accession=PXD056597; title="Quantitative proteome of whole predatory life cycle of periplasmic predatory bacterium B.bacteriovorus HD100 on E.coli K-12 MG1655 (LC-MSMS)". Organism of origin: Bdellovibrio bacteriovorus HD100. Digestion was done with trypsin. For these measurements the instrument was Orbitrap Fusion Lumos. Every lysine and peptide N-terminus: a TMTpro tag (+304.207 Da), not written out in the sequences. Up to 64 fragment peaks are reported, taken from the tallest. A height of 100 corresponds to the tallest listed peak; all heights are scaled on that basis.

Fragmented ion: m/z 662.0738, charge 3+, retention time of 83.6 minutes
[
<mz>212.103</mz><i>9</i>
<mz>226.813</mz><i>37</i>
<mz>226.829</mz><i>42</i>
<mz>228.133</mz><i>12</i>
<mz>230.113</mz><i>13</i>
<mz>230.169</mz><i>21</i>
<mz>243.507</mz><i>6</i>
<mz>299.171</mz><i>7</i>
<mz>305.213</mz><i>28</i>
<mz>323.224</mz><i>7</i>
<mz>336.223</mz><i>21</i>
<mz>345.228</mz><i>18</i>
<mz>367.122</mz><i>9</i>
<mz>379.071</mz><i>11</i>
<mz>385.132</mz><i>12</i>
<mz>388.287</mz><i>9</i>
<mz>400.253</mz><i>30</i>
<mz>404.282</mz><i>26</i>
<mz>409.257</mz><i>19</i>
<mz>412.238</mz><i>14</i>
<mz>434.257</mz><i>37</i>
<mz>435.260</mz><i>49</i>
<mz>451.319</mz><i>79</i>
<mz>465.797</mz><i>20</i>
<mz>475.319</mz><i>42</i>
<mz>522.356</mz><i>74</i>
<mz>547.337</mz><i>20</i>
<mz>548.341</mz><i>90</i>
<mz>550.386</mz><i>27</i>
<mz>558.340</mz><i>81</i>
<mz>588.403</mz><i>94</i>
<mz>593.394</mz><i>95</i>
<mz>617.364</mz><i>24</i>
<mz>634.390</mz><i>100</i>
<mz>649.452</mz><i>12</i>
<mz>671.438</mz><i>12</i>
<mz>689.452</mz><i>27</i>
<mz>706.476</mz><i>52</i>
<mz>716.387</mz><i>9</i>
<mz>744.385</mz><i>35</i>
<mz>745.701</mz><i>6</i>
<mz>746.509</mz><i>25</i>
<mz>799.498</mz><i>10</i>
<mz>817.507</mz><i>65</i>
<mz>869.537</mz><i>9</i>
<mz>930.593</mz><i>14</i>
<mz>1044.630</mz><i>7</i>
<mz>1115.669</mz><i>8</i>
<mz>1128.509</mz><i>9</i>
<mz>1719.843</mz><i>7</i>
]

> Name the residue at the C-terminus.
It is lysine (K).

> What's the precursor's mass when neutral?
(m/z − 1.00728) × 3 = 1983.200 Da.

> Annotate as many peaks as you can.
451.319  y1
522.356  y2
593.394  y3
706.476  y4
869.537  y5
404.282  b1
475.319  b2
588.403  b3
689.452  b4
817.507  b5
930.593  b6
1044.630  b7
1115.669  b8
345.228  y4-NH3++
671.438  b4-H2O
799.498  b5-H2O
212.103  internal TQ-H2O
228.133  internal LN
230.113  internal TQ
299.171  internal LNA
305.213  cleaved tag

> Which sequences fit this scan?
VAITQLNAYIAAK, probability 99%